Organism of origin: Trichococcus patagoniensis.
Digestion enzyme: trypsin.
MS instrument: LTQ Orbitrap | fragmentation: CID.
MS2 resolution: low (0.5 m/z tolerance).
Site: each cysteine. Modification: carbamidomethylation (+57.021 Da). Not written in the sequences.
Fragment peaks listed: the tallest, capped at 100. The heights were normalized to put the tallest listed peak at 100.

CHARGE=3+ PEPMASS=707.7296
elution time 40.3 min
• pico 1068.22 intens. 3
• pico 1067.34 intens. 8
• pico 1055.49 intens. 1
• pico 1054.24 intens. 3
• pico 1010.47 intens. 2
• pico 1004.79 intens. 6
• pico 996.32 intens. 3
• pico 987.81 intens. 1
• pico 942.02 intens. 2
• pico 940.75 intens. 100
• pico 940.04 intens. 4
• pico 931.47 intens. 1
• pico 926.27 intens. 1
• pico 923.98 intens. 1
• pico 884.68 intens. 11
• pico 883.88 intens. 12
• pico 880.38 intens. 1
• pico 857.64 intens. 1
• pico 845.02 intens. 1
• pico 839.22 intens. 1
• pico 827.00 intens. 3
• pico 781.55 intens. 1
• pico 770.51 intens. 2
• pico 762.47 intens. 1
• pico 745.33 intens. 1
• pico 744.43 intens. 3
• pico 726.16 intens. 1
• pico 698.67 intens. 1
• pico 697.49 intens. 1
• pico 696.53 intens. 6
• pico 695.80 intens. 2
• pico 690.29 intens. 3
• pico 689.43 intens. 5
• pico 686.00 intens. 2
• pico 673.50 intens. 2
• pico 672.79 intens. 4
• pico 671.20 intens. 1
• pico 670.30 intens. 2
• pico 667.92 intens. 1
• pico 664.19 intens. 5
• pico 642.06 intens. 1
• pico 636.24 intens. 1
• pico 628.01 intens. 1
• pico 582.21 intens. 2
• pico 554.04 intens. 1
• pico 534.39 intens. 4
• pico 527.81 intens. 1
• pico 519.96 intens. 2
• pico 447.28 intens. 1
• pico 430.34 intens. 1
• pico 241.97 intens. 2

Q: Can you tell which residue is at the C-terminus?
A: K (lysine).

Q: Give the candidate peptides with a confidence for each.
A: IQINLEQSKPIIAFYSEK (prob. 0.99)

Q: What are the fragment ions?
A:
241.97,b2
534.39,y9++
582.21,b5
689.43,b12++
744.43,y6
745.33,y6 isotope
770.51,y13++
827.00,y14++
883.88,y15++
940.75,y16++
1004.79,y17++
1067.34,y9
1068.22,y9 isotope

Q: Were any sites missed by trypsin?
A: No missed cleavages.

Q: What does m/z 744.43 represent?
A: Peak m/z 744.43 -> y6: the last 6 residues (AFYSEK), charge 1+.

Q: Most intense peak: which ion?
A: The m/z 940.75 peak is y16++, meaning the last 16 residues (INLEQSKPIIAFYSEK), charge 2+.

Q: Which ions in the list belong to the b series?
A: b2, b5 and b12.